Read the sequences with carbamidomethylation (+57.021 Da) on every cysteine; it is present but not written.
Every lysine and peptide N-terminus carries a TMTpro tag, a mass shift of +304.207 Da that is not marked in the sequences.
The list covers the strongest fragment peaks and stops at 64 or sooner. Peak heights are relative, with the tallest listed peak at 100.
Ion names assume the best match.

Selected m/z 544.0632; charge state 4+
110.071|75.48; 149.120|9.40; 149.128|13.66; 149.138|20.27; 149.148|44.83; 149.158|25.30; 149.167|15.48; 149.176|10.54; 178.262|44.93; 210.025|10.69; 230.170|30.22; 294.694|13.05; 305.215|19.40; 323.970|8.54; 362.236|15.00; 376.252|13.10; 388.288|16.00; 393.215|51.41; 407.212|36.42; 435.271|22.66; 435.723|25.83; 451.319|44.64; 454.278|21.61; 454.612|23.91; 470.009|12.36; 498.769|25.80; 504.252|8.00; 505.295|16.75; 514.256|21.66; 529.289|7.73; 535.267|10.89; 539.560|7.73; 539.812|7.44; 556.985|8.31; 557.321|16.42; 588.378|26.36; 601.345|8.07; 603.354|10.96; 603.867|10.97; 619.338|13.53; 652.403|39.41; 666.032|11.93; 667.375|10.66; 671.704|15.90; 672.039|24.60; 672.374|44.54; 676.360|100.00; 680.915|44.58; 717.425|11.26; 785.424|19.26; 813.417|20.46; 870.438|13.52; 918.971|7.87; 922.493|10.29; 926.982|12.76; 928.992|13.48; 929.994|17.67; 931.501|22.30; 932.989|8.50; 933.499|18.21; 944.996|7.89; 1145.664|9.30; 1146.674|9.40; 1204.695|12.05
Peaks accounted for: imm H = 110.071, y2^2 = 294.694, tag ion = 305.215, b1 = 376.252, b6^2 = 407.212, y6^3 = 435.271, b7^2 = 435.723, y1 = 451.319, y7^3 = 454.278, y7^3 13C = 454.612, b2 = 505.295, b11^3 = 529.289, precursor-H2O^4 = 539.560, precursor-NH3^4 = 539.812, y11^3 = 556.985, y11^3 13C = 557.321, y2 = 588.378, b4 = 619.338, y6^2 = 652.403, b5 = 676.360, y7^2 = 680.915, y3 = 717.425, a6 = 785.424, b6 = 813.417, b7 = 870.438
Possible peptides:
  AEGGGHGPGKEHK	very strong, 99%
Modifications: only the fixed ones | Elemental formula: C76[13C]21H156N22[15N]6O27 | Theoretical neutral mass: 2172.2221 Da | Precursor mass error: +0.7 ppm | Share of listed intensity explained: 49% | Bond coverage: 9 of 12 | Observed mass: 2172.224 Da

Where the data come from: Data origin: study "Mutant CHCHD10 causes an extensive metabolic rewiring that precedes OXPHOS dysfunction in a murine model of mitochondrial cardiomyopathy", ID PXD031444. Sample species: Mus musculus. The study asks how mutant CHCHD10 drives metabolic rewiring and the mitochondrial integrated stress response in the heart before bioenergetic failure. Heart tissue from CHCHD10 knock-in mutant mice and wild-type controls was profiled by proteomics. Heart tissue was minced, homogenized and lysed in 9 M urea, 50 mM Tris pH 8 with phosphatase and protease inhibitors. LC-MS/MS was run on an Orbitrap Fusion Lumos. Proteins were digested with trypsin. Mass spectrometer Orbitrap Fusion Lumos, fragmentation HCD.